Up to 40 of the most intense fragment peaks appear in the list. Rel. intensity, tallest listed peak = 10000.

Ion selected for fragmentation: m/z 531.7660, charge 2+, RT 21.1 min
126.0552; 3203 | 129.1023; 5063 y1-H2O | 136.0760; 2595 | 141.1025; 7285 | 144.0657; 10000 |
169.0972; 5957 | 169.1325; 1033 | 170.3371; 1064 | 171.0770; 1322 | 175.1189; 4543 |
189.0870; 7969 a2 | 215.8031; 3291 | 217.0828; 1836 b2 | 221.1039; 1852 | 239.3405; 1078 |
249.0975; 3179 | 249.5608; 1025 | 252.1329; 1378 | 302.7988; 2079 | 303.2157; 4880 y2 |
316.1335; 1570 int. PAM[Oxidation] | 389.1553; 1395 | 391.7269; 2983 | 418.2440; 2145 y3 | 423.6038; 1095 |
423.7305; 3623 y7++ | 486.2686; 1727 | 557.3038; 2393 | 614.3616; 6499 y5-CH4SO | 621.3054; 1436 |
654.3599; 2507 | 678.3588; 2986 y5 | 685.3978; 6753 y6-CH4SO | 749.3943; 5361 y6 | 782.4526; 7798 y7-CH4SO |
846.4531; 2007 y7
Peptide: DTPAM[Oxidation]IDRK [99%]
Molecular formula: C43H75N13O16S
Monoisotopic mass: 1061.5175 Da
Mass error: -0.1 ppm
Matched intensity: 48%
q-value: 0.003
Peptide ends: one end was not made by the enzyme
Residues the ladder does not order: D1-T2, M5-I6, R8-K9

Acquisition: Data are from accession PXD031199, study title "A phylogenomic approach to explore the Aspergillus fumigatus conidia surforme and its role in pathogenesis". Protein cleavage by trypsin. Acquisition was done on Q Exactive HF.